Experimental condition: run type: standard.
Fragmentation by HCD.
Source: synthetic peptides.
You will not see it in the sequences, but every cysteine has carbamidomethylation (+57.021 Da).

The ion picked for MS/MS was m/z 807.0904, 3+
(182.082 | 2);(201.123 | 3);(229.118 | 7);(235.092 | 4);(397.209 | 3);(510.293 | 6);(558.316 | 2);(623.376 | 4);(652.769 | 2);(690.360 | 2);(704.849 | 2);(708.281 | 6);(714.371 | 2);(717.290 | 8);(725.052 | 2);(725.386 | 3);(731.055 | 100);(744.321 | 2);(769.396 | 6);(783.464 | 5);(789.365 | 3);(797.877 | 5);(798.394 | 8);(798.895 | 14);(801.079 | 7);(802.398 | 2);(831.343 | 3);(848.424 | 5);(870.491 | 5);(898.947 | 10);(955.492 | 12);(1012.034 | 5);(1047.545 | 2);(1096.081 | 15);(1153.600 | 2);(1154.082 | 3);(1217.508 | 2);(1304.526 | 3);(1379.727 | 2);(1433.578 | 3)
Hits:
#1 IDPALLTVTSGKSIDDNSTKSEK - 90%
PTMs: none
Monoisotopic mass: 2418.2490 Da
Measured neutral mass: 2418.249 Da
Order not shown by the fragments: T9-S10, G11-K23
Explained peaks: 704.849 y13++ | 798.895 y15++ | 848.424 y16++ | 898.947 y17++ | 955.492 y18++ | 1012.034 y19++ | 1047.545 y20++ | 1096.081 y21++ | 731.055 y21+++ | 1153.600 y22++ | 769.396 y22+++ | 229.118 b2 | 397.209 b4 | 510.293 b5 | 623.376 b6 | 201.123 a2 | 801.079 p-H2O+++